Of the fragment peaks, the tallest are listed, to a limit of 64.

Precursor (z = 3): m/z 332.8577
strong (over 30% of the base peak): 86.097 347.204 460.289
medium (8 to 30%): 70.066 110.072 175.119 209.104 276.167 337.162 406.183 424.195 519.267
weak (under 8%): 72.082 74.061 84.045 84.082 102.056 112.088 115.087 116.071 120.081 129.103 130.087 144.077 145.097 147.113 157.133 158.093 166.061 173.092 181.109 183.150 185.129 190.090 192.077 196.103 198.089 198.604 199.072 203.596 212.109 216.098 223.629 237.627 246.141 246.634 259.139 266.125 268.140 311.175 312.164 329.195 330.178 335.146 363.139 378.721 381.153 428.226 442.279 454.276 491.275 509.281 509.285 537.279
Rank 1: AHQSLLATR
Conf.: 99%
Modifications: none
Calculated monoisotopic mass: 995.5512 Da
Matched intensity: 80%
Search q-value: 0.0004
Taxon: Sordaria macrospora
What each peak is:
74.061 Imm-T
84.045 Imm-Q-NH3
86.097 Imm-L/I
110.072 Imm-H
112.088 Imm-R-NH3
145.097 int(AT-CO)
157.133 int(LA-CO)
158.093 y(1)-NH3
173.092 int(AT)
175.119 y(1)
181.109 a(2)
185.129 int(LA)
198.089 int(QS-H2O)
203.596 b(4)-H2O 2+
209.104 b(2)
216.098 int(QS)
259.139 y(2)-NH3
266.125 int(HQ)
276.167 y(2)
329.195 y(3)-H2O
330.178 y(3)-NH3
337.162 b(3)
347.204 y(3)
406.183 b(4)-H2O
424.195 b(4)
442.279 y(4)-H2O
460.289 y(4)
509.285 a(5)
519.267 b(5)-H2O
537.279 b(5)

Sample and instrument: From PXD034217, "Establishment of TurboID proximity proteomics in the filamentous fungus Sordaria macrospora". In terms of species, the sample is from Sordaria macrospora. The study establishes TurboID-based proximity labeling (BioID) in the filamentous fungus Sordaria macrospora, using the STRIPAK complex interactor SCI1 as bait. Four biological replicates of a deletion strain complemented with SCI1-TurboID and four of a control strain expressing free TurboID were biotin-boosted, and biotinylated proteins were affinity-enriched and quantified label-free. Sample conditions: material: mycelium; medium: Sordaria Westergaard's medium with 50 nM biotin and 40 mg/L arginine; time: 4 days growth; treatment: biotin boost 10 µM, 30 min; extract: biotin affinity purification (Strep-Tactin). The sample was digested using trypsin. Instrument for these spectra: Q Exactive HF. Processing: isotope clusters collapsed and converted to charge 1; other peaks left as measured.